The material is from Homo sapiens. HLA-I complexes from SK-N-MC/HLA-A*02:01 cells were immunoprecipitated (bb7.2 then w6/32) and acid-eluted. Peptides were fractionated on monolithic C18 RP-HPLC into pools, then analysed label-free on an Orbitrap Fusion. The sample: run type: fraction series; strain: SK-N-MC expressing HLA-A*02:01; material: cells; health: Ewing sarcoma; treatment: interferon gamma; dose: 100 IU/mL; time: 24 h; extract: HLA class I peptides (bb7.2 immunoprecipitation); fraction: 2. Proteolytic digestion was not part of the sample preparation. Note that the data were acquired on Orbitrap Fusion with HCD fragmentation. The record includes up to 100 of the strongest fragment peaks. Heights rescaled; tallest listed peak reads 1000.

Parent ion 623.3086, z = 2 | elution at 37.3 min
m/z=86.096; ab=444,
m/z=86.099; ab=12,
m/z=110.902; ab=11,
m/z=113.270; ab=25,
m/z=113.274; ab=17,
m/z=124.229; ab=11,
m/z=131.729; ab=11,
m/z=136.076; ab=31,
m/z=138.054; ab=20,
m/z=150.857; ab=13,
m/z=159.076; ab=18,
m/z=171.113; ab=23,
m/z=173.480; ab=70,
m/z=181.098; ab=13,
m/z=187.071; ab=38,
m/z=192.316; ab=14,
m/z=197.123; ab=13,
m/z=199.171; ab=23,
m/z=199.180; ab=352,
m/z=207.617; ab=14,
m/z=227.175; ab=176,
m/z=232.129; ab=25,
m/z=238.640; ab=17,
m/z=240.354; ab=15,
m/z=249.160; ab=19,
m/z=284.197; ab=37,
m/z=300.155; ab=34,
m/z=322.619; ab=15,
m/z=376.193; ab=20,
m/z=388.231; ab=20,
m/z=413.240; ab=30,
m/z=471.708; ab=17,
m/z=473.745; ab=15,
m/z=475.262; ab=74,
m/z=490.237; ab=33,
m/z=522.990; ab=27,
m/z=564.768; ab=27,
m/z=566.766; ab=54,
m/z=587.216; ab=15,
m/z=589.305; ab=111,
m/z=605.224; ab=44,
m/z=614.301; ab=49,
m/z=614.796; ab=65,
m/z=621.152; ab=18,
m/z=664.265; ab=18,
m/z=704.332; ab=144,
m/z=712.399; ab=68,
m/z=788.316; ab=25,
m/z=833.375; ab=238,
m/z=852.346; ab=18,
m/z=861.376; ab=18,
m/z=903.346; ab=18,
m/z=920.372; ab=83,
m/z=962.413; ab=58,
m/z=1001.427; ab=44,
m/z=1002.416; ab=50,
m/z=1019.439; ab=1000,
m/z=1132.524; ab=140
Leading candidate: ILGEEDNSRNV
Assignment confidence: very high, 99%
Modified residues: none
Formula: C50H84N16O21
Monoisotopic mass: 1244.5997 Da
Explained intensity: 80%
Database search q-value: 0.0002
Protein: Serpin B8 (SERPINB8, P50452)
Protein's organism: Homo sapiens
Ions assigned: 86.096 -> L/I immonium | 159.076 -> int(GE-CO) | 171.113 -> int(LG) | 187.071 -> int(GE) | 199.180 -> a2 | 227.175 -> b2 | 232.129 -> y2 | 284.197 -> b3 | 300.155 -> int(LGE) | 388.231 -> y3 | 413.240 -> b4 | 475.262 -> y4 | 564.768 -> b10²⁺ | 566.766 -> y10²⁺ | 589.305 -> y5 | 614.301 -> prec-H2O²⁺ | 614.796 -> prec-NH3²⁺ | 704.332 -> y6 | 833.375 -> y7 | 962.413 -> y8 | 1001.427 -> y9-H2O | 1002.416 -> y9-NH3 | 1019.439 -> y9 | 1132.524 -> y10